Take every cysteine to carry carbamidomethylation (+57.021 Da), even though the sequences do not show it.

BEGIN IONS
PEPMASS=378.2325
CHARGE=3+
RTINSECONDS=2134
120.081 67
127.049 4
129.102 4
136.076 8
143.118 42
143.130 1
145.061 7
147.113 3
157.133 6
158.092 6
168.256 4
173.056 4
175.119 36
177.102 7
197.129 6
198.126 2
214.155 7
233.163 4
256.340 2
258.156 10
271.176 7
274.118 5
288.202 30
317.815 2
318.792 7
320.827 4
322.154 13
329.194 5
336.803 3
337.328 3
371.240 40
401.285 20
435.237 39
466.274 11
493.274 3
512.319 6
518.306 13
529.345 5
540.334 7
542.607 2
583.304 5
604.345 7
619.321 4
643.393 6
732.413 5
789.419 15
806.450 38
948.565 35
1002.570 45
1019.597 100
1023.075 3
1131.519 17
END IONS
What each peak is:
y1 175.119
y2 288.202
y3 401.285
y4 529.345
y5 643.393
y6 806.450
y7 948.565
y8 1019.597
b5 604.345
y1-NH3 158.092
y2-NH3 271.176
y4-NH3 512.319
y6-NH3 789.419
y7-NH3++ 466.274
y8-NH3 1002.570
a2 157.133
int AK(me) 214.155
immonium Y 136.076
Putative IDs:
  LAK(me)YNQLLR (strong, 90%)
Molecular formula: C52H89N15O13
Calculated monoisotopic mass: 1131.6764 Da
Error: -0.7 ppm
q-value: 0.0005
Taxon: Homo sapiens
Observed mass: 1131.676 Da
Order taken from the database: none

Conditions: This one is from Homo sapiens. Sample details: material: kidney allograft glomeruli (laser-microdissected, FFPE). The peptides come from proteins digested with trypsin. Analysis was carried out on Q Exactive.